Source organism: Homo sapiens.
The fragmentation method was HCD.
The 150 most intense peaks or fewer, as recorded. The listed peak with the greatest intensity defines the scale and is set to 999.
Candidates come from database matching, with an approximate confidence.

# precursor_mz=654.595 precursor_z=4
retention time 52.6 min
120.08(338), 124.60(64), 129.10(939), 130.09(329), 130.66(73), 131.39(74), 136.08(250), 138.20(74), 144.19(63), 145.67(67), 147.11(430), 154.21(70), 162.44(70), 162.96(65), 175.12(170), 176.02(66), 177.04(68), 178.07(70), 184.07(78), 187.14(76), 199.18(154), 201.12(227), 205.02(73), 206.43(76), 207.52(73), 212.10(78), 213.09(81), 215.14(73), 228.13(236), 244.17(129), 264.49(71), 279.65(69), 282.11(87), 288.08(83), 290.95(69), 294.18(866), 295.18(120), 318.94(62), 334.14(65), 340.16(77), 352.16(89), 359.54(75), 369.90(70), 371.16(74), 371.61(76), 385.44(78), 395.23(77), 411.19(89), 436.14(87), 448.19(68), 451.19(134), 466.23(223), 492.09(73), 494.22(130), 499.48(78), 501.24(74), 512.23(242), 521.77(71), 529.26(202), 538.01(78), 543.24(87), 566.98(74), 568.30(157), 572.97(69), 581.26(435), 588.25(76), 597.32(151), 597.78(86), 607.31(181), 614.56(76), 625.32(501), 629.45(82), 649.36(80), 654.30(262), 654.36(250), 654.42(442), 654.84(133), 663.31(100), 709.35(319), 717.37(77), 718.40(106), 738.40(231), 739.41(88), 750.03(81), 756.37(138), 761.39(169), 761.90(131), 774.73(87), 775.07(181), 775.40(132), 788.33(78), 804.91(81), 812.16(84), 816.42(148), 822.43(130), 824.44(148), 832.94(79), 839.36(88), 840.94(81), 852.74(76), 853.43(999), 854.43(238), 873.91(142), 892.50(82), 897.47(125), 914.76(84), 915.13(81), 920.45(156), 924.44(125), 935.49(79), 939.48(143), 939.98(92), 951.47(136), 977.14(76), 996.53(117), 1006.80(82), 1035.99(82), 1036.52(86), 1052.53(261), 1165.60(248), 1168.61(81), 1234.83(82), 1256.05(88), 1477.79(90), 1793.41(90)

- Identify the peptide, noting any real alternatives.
  PPDTTLLDLQNNKITEIKDGDFK (confidence 99%)

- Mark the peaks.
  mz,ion
147.11,y(1)
294.18,y(2)
466.23,y(4)
581.26,y(5)
709.35,y(6)
822.43,y(7)
951.47,y(8)
1052.53,y(9)
1165.60,y(10)
761.39,y(13)++
939.48,y(16)++
411.19,b(4)
512.23,b(5)
625.32,b(6)
738.40,b(7)
853.43,b(8)
832.94,b(15)++
897.47,b(16)++
774.73,b(21)+++
129.10,y(1)-H2O
130.09,y(1)-NH3
816.42,y(14)-H2O++
494.22,b(5)-H2O
607.31,b(6)-H2O
717.37,b(13)-NH3++
824.44,b(15)-NH3++
597.32,a(6)
187.14,TL-CO internal
213.09,PD internal
215.14,TL internal
288.08,DGD internal
120.08,immonium F
295.18,y(2) iso1
739.41,b(7) iso1
761.90,y(13)++ iso1
775.07,b(21)+++ iso1
775.40,b(21)+++ iso2
854.43,b(8) iso1
939.98,y(16)++ iso1

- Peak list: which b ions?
  b4, b5, b6, b7, b8, b15, b16 and b21.